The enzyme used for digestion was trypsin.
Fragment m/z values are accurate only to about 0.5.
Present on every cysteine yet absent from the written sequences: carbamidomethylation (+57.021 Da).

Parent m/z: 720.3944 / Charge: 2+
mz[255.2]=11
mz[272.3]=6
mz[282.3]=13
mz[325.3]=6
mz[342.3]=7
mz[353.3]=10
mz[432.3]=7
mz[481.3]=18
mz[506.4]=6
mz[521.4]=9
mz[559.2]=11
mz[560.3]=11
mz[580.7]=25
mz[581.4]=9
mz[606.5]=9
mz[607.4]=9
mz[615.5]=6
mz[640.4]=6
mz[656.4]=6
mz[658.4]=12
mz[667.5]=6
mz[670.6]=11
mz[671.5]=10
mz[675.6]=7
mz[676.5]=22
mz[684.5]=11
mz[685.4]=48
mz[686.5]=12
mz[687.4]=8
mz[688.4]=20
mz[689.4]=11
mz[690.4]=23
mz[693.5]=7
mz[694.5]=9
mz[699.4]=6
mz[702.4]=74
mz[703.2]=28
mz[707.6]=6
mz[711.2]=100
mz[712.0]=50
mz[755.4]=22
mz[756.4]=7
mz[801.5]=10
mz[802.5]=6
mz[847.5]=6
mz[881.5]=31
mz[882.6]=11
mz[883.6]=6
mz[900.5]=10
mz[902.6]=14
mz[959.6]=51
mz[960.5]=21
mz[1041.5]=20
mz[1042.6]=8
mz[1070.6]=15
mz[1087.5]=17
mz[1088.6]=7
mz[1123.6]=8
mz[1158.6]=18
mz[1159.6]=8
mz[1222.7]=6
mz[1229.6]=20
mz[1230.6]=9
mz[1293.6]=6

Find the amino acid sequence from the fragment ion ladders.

Precursor m/z 720.3944, charge 2+, neutral mass 1438.774 Da.

y series, read from the C-terminus, starting from water plus a proton (19.018):
y? 432.3: +413.3 = a stretch of undetermined residues
y? 688.4: +256.1 = a gap consistent with K/Q + K/Q
y? 801.5: +113.1 = L/I
y? 902.6: +101.1 = T
y? 959.6: +57.0 = G
y? 1087.5: +127.9 = K/Q
y? 1158.6: +71.1 = A
y? 1229.6: +71.0 = A
Subtract the last y ion from the whole peptide (MH+): 210.2 = tentatively L/I + P, order unknown

Beginning at a proton (1.007), read the b ions from the N-terminus:
b? 282.3: +281.3 = a stretch of undetermined residues
b? 353.3: +71.0 = A
b? 481.3: +128.0 = K/Q
b? 1123.6: +642.3 = a stretch of undetermined residues
b? 1222.7: +99.1 = V
b? 1293.6: +70.9 = A
Last b -> MH+ - H2O (whole peptide): 128.2 = K/Q

The complement of y 432.3 lies 115.1 from b 1123.6: D

These singly charged ions give only part of the sequence: <210.2>AA(K/Q)GTL<256.1>DVA(K/Q). Any L could be I.

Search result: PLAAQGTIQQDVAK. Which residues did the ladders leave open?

PL accounts for the 210.2 gap (calc. 210.137).
QQ accounts for the 256.1 gap (calc. 256.117).
The whole peptide comes to 1438.778 Da, against 1438.774 measured.

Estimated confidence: 99%
Labelled peaks: 282.3 [b3], 325.3 [a4], 353.3 [b4], 432.3 [y4], 481.3 [b5], 521.4 [b6-NH3], 606.5 [y12-H2O^2], 615.5 [y12^2], 688.4 [y6], 689.4 [y6 isotope], 711.2 [p-H2O^2], 801.5 [y7], 802.5 [y7 isotope], 902.6 [y8], 959.6 [y9], 960.5 [y9 isotope], 1070.6 [y10-NH3], 1087.5 [y10], 1088.6 [y10 isotope], 1123.6 [b11], 1158.6 [y11], 1159.6 [y11 isotope], 1222.7 [b12], 1229.6 [y12], 1230.6 [y12 isotope], 1293.6 [b13]